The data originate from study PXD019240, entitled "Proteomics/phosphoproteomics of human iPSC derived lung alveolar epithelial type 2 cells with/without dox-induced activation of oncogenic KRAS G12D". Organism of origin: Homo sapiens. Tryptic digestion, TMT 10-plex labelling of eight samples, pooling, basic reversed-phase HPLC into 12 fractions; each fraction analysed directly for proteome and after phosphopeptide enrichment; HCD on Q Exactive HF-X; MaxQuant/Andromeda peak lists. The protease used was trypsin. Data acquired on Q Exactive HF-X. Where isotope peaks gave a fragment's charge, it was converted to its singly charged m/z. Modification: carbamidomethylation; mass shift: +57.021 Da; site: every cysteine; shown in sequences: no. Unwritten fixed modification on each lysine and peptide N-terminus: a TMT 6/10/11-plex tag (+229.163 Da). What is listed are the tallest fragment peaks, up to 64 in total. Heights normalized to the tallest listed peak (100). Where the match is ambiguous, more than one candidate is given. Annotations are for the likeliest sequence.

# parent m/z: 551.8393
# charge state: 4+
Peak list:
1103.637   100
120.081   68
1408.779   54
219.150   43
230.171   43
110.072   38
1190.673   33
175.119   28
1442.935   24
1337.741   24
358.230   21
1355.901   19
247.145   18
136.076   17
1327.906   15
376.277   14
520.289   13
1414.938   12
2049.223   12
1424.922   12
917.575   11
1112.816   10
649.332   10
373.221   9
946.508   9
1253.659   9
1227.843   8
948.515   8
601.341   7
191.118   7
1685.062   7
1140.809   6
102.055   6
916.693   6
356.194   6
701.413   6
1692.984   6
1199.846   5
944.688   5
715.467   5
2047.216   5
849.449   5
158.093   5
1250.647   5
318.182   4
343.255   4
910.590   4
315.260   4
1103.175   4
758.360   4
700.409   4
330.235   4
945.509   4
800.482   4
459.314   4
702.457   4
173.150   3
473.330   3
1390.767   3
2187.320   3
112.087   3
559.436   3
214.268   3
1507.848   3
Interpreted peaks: y1 +R (175.119) | y3 +PT (373.221) | y4 +F (520.289) | y5 +E (649.332) | y7 +SL (849.449) | b2 +KK (944.688) | b4 +PV (1140.809) | b5 +S (1227.843) | b6 +Q (1355.901) | b7 +S (1442.935) | b9 +LE (1685.062) | y1-NH3 (158.093) | y3-NH3 (356.194) | b7-H2O (1424.922) | a1 (559.436) | a2 (916.693) | a4 (1112.816) | a5 (1199.846) | a6 (1327.906) | a7 (1414.938) | E immonium (102.055) | R-NH3 immonium (112.087) | F immonium (120.081) | cleaved tag (230.171)
Peptide: KKPVSQSLEFPTR (prob. 99%)
Modified residues: only the fixed ones | Chemical formula: C92[13C]12H173N22[15N]3O26 | Theoretical neutral mass: 2203.3297 Da | Precursor error: -0.7 ppm | Share of listed intensity explained: 39% | Protein's organism: Homo sapiens | Measured neutral mass: 2203.328 Da | Stretches of unproven order: K1-K2, P3-V4, P11-T12